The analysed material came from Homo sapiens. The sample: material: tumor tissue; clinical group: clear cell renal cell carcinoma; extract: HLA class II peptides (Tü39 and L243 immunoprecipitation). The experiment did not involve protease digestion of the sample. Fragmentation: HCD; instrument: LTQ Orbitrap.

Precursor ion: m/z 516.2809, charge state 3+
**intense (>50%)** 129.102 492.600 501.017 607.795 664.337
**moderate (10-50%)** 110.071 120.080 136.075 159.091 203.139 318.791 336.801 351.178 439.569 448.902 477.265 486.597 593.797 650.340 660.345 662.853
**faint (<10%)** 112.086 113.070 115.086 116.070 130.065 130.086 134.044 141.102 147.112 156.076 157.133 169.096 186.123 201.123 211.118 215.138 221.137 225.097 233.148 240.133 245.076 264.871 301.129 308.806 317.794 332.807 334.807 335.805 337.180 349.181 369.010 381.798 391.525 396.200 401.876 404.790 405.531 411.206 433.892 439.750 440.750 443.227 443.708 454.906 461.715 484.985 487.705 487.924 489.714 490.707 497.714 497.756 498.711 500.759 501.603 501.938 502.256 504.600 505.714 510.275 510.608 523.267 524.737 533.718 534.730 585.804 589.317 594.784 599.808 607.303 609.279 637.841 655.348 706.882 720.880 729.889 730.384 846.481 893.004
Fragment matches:
  112.086 R-NH3 immonium
  159.091 W immonium
  203.139 y2
  211.118 b2-NH3
  221.137 b4++
  351.178 b6++
  492.600 y12+++
  510.275 parent-H2O+++
  510.608 parent-NH3+++
  523.267 b9++
  607.303 b10-H2O++
  607.795 b10-NH3++
  660.345 y11++
  664.337 b11-NH3++
  720.880 b12-NH3++
  729.889 y12-NH3++
  846.481 y7
Plausible peptides:
* ARGRMESTRWLLA: 90%
Elemental formula: C66H111N23O18S | Precursor mass error: +0.7 ppm | Matched intensity: 29% | Cleavages seen: 6 of 12 | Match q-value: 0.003 | Protein match: Glutathione S-transferase A1 (GSTA1, P08263) | Position in protein: 12-24 | Measured neutral mass: 1545.821 Da